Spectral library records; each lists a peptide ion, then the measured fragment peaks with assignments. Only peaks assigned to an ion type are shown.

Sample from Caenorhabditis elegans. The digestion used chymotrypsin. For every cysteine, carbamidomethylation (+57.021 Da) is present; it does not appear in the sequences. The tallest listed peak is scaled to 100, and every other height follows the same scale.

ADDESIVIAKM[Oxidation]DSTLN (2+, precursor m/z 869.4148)
    187.071	52 b2
    229.119	32 y2-NH3
    246.145	38 y2
    302.099	100 b3
    314.099	75 DES-H2O internal
    332.109	65 DES internal
    360.104	48 DDE internal
    403.146	23 a4
    413.131	24 b4-H2O
    431.141	44 b4
    445.195	22 DESI internal
    447.135	24 DDES internal
    500.164	77 b5-H2O
    518.175	50 b5
    603.261	31 a6
    613.248	75 b6-H2O
    631.258	52 b6
    712.314	30 b7-H2O
    730.328	45 b7
    760.385	37 y7-CH4SO
    824.382	44 y7
    831.422	39 y8-CH4SO
    895.421	47 y8
    944.504	44 y9-CH4SO
    1008.507	53 y9
    1043.576	50 y10-CH4SO
    1107.577	54 y10
    1304.597	21 b12
Estimated confidence: 0.99

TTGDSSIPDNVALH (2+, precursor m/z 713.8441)
    156.077	38 y1
    175.108	30 a2
    185.092	14 b2-H2O
    203.103	24 b2
    242.113	8 b3-H2O
    269.161	24 y2
    274.103	10 TGD internal
    285.156	8 NVA internal
    327.130	33 PDN internal
    340.198	29 y3
    361.135	9 TGDS internal
    375.151	9 b4
    426.198	29 PDNV internal
    444.174	7 b5-H2O
    497.236	42 PDNVA internal
    553.309	8 y5
    610.320	34 PDNVAL internal
    644.286	6 b7-H2O
    668.338	6 y6
    747.383	6 y7-H2O
    765.389	100 y7
    878.475	7 y8
    965.511	9 y9
    1224.587	13 y12
Estimated confidence: 0.99

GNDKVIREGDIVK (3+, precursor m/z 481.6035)
    129.102	100 y1-H2O
    130.086	18 y1-NH3
    147.113	22 y1
    155.045	4 b2-NH3
    172.072	6 b2
    246.181	6 y2
    359.265	5 y3
    457.240	4 NDKV internal
    458.200	4 REGD internal
    514.263	7 b5
    798.446	7 y7-H2O
    1028.611	11 y9
    1066.531	4 b10-H2O
    1067.510	4 b10-NH3
    1084.541	70 b10
    1156.708	10 y10
    1169.628	5 a11
    1197.624	12 b11
    1271.733	13 y11
Estimated confidence: 0.99

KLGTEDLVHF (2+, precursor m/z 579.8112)
    110.071	60 imm(H)
    120.081	13 imm(F)
    166.086	10 y1
    201.123	12 DL-CO internal
    213.160	9 LV internal
    214.191	4 a2
    224.176	5 b2-H2O
    229.118	12 DL internal
    237.134	8 VH internal
    242.187	9 b2
    285.134	16 y2-H2O
    303.145	100 y2
    350.217	4 LVH internal
    402.212	6 y3
    403.146	8 GTED internal
    515.298	6 y4
    570.806	5 parent-H2O^2+
    644.326	10 b6
    757.410	15 b7
    838.472	8 b8-H2O
    856.479	41 b8
    899.422	7 y8-H2O
    917.436	28 y8
    1012.507	5 y9-H2O
    1030.521	18 y9
Estimated confidence: 0.99